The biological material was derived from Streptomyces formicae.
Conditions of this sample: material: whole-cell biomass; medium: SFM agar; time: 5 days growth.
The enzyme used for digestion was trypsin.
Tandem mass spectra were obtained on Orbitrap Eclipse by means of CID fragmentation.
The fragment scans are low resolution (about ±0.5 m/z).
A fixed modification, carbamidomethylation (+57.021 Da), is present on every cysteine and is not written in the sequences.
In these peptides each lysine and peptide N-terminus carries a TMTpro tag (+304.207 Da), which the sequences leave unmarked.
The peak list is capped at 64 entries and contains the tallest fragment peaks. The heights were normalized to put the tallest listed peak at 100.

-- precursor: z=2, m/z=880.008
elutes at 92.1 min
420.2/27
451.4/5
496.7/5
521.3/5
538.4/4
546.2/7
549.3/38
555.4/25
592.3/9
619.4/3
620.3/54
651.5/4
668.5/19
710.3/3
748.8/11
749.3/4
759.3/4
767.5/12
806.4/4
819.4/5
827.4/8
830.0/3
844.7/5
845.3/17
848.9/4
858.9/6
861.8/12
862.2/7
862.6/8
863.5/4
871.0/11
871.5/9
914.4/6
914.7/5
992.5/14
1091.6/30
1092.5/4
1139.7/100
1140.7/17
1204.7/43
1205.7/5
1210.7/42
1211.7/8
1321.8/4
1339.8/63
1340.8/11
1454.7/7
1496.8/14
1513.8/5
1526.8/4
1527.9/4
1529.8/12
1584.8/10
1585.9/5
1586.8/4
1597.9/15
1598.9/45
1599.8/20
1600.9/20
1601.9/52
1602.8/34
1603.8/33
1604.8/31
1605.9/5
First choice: DEAPQFVLPLVAR
Estimated confidence: confident, 99%
Next best: none found
Elemental formula: C75[13C]7H132N18[15N]2O22 | Intensity explained: 60% | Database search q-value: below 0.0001 | From protein: peptidyl-tRNA hydrolase (KY5_6215c, A0A291QIF4) | Residues: 32-44 | Organism: Streptomyces formicae
Annotation:
420.2/27 <b1>
451.4/5 <?>
496.7/5 <?>
521.3/5 <a2>
538.4/4 <y5-NH3>
546.2/7 <?>
549.3/38 <b2>
555.4/25 <y5>
592.3/9 <a3>
619.4/3 <?>
620.3/54 <b3>
651.5/4 <y6-NH3>
668.5/19 <y6>
710.3/3 <?>
748.8/11 <?>
749.3/4 <?>
759.3/4 <?>
767.5/12 <y7>
806.4/4 <?>
819.4/5 <?>
827.4/8 <b5-H2O>
830.0/3 <?>
844.7/5 <?>
845.3/17 <b5>
848.9/4 <?>
858.9/6 <?>
861.8/12 <?>
862.2/7 <?>
862.6/8 <?>
863.5/4 <?>
871.0/11 <prec-H2O++>
871.5/9 <?>
914.4/6 <?>
914.7/5 <y8>
992.5/14 <b6>
1091.6/30 <b7>
1092.5/4 <b7 isotope>
1139.7/100 <y10>
1140.7/17 <y10 isotope>
1204.7/43 <b8>
1205.7/5 <b8 isotope>
1210.7/42 <y11>
1211.7/8 <y11 isotope>
1321.8/4 <y12-H2O>
1339.8/63 <y12>
1340.8/11 <y12 isotope>
1454.7/7 <?>
1496.8/14 <b11-NH3>
1513.8/5 <b11>
1526.8/4 <?>
1527.9/4 <?>
1529.8/12 <?>
1584.8/10 <b12>
1585.9/5 <b12 isotope>
1586.8/4 <?>
1597.9/15 <?>
1598.9/45 <?>
1599.8/20 <?>
1600.9/20 <?>
1601.9/52 <?>
1602.8/34 <?>
1603.8/33 <?>
1604.8/31 <?>
1605.9/5 <?>